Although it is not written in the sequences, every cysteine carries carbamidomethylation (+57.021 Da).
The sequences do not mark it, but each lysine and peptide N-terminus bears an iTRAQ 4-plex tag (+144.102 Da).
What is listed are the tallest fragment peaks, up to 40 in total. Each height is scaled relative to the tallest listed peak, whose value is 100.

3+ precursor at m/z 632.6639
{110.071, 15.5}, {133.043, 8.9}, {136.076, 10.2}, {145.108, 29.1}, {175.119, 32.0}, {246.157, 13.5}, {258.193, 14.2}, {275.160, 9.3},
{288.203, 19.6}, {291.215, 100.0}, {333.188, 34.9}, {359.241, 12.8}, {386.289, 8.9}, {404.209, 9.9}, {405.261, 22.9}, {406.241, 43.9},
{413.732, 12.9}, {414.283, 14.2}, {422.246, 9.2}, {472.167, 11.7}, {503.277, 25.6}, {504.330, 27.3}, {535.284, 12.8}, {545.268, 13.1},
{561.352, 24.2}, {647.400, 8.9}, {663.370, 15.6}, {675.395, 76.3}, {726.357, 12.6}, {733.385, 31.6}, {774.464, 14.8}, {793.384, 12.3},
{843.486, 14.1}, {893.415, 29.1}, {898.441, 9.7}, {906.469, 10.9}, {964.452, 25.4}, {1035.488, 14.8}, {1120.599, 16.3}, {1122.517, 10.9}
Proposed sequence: IFVGNVSAACTSQELR
Match confidence: 99%
Modified residues: only the fixed ones
Monoisotopic mass: 1894.9693 Da
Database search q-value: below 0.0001
Residues whose order the peaks leave open: T11-E14
Ion assignments: b5+ 675.395, y1+ 175.119, y6+ 733.385, y7+ 893.415, tag ion 145.108, b3+ 504.330, y8+ 964.452, b4+ 561.352, b2+ 405.261, y2+ 288.203, b6+ 774.464, y9+ 1035.488, b1+ 258.193, b7-H2O+ 843.486, y10+ 1122.517, a5+ 647.400, Imm-C(cam) 133.043

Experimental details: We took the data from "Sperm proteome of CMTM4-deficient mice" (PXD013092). Species: Mus musculus. Digestion of the proteins employed trypsin. Measurements were performed with Q Exactive as the instrument.